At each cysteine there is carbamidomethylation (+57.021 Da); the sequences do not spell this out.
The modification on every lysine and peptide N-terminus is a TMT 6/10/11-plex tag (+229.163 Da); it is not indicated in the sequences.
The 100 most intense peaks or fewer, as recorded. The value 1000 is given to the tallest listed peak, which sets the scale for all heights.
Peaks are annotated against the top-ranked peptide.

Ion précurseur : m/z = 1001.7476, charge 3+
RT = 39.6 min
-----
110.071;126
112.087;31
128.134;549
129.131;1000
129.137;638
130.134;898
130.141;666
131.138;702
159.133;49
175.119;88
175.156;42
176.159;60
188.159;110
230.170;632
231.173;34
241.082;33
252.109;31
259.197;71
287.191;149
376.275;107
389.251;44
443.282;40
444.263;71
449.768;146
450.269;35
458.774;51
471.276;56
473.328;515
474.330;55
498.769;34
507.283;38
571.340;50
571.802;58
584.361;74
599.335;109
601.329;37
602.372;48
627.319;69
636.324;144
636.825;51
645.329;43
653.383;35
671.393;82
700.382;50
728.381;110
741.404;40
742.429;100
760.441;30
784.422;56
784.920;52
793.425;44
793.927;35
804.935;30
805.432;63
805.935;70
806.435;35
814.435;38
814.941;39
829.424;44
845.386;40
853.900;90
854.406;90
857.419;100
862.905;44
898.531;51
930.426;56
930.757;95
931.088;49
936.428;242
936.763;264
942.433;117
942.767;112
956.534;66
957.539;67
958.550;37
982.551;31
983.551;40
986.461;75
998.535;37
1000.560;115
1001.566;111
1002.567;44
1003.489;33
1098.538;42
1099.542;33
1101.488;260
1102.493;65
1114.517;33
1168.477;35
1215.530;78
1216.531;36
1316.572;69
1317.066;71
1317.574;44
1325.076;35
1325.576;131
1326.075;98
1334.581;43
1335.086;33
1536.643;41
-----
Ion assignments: 110.07 is immonium H, 112.09 is immonium R-NH3, 128.13 is reporter, 129.13 is reporter, 129.14 is reporter, 130.13 is reporter, 130.14 is reporter, 131.14 is reporter, 230.17 is whole tag, 231.17 is whole tag isotope, 252.11 is int NH, 259.20 is a1, 287.19 is b1, 376.28 is y1, 443.28 is a3, 449.77 is y6-H3PO4 2+, 450.27 is y6-H3PO4 2+ isotope, 471.28 is b3, 473.33 is y2, 474.33 is y2 isotope, 507.28 is y7-H3PO4 2+, 571.34 is a4, 571.80 is y8-H3PO4 2+, 584.36 is y3-H2O, 599.34 is b4, 602.37 is y3, 636.32 is y9-H3PO4 2+, 636.83 is y9-H3PO4 2+ isotope, 671.39 is y4-H3PO4, 700.38 is a5, 728.38 is b5, 742.43 is y5-H3PO4, 829.42 is a6, 857.42 is b6, 898.53 is y6-H3PO4, 986.46 is b7, 1101.49 is b8, 1102.49 is b8 isotope, 1215.53 is b9, 1216.53 is b9 isotope, 1334.58 is b10-H2O, 1536.64 is b12-H3PO4
Best hit: GPSQEEEDNHS(+79.97)DEEDRAS(+79.97)EPK, very strong, 99%
Modifications: phosphorylation on S11 and phosphorylation on S18
Formula: C109[13C]8H183N31[15N]2O55P2
Theoretical neutral mass: 3002.2222 Da
Explained intensity: 69%
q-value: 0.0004
Protein match: Zinc finger CCCH domain-containing protein 18 (ZC3H18, Q86VM9)
Residues: 57-77
Species: Homo sapiens

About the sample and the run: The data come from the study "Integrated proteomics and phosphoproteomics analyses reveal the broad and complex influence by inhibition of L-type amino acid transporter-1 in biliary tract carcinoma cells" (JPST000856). The sample was taken from Homo sapiens. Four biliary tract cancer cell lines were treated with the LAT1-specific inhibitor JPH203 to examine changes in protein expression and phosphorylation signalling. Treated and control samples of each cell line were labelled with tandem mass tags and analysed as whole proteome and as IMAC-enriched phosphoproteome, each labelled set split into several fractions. Sample conditions: strain: KKU-100; material: biliary tract cancer cells; extract: IMAC phosphopeptide enrichment. The protease used was trypsin. The data come from Q Exactive.